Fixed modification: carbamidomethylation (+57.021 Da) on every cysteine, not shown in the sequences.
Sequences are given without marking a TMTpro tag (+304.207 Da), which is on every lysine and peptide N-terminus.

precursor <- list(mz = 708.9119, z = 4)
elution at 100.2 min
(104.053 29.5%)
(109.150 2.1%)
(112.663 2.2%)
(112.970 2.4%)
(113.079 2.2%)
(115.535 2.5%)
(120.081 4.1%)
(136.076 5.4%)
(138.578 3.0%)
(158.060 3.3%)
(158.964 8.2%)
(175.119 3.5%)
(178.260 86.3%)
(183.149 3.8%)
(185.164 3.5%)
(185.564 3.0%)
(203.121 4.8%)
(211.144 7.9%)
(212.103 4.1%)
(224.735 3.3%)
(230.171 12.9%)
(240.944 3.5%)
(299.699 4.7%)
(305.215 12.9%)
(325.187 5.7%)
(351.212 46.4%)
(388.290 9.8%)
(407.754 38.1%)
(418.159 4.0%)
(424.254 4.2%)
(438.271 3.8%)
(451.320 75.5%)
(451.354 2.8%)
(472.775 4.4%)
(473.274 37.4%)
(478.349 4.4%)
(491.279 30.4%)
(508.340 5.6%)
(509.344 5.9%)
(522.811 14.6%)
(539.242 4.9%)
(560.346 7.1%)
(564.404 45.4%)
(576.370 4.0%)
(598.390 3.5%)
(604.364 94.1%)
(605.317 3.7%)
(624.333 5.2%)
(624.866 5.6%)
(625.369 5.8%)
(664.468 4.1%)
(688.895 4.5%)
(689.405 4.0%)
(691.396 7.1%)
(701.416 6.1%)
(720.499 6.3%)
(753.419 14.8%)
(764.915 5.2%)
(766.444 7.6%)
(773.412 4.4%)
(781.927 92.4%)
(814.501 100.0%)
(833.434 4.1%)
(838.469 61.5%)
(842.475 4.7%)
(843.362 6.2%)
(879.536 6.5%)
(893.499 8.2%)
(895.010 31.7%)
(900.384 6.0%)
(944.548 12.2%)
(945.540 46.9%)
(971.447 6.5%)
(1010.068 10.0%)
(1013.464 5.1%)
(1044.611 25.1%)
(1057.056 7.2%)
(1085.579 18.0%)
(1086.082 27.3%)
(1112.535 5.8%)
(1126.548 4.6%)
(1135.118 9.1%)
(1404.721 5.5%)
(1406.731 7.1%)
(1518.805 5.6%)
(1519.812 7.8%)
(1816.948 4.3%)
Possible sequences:
1) ADIPLMVIIGEQERNEGVIK (firm, 99%)
Mods: only the fixed ones
Calculated mass: 2831.6076 Da
Mass error: +3.8 ppm
Explained intensity: 62%
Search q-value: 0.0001
Source protein: Histidine--tRNA ligase, mitochondrial (Hars2, Q99KK9)
Location: 458-477
Organism: Mus musculus
Observed mass: 2831.618 Da
Order not shown by the fragments: A1-D2, R14-E16
Fragment ions: 104.053 immonium M, 183.149 internal-IP-CO, 211.144 internal-IP, 305.215 cleaved tag, 451.320 y_1, 491.279 b_2, 560.346 y_7^2, 564.404 y_2, 576.370 a_3, 604.364 b_3, 624.866 y_8^2, 625.369 y_8^2 isotope, 688.895 y_9^2, 701.416 b_4, 720.499 y_4, 753.419 y_10^2, 773.412 y_11-NH3^2, 781.927 y_11^2, 814.501 b_5, 838.469 y_12^2, 895.010 y_13^2, 944.548 y_14^2, 945.540 b_6, 1010.068 y_15^2, 1044.611 b_7, 1085.579 b_17^2, 1086.082 b_17^2 isotope, 1135.118 b_18^2

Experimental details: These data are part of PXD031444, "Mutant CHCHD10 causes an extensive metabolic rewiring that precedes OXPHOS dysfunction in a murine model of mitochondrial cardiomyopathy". The sample was sourced from Mus musculus. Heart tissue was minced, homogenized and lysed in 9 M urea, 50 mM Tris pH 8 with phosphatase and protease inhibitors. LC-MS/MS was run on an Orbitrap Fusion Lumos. Conditions of this sample: material: heart. Protease for the digest: trypsin. Instrument: Orbitrap Fusion Lumos, HCD.